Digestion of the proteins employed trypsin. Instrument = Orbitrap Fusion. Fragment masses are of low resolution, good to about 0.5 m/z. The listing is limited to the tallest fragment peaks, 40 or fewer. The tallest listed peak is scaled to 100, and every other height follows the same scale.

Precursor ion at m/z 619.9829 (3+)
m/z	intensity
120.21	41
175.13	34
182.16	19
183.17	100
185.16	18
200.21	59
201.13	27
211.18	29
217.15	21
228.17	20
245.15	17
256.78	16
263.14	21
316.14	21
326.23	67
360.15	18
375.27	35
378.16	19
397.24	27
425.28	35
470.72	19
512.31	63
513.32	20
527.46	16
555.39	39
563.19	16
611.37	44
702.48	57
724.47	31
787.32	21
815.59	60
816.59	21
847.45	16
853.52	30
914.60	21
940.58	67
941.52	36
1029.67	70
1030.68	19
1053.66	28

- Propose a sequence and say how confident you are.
  QVFDDEALSELVHSIR
Assignment confidence: 99%
Not ruled out: none found

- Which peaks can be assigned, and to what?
  y1 (175.13) | y4 (512.31) | y4^2 (256.78) | y5 (611.37) | y6 (724.47) | y7 (853.52) | y8 (940.58) | y8^2 (470.72) | y9 (1053.66) | y9^2 (527.46) | y10^2 (563.19) | b2 (228.17) | b2-NH3 (211.18) | b7-H2O (787.32) | a2 (200.21) | y3 or b3 (375.27) | Imm-F (120.21) | y4 13C (513.32) | y8 13C (941.52)

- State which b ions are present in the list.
  b2.

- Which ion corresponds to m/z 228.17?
  You are looking at b2 at m/z 228.17, which corresponds to the first 2 residues (QV), charge 1+.

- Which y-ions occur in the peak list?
  y1, y4, y5, y6, y7, y8, y9 and y10.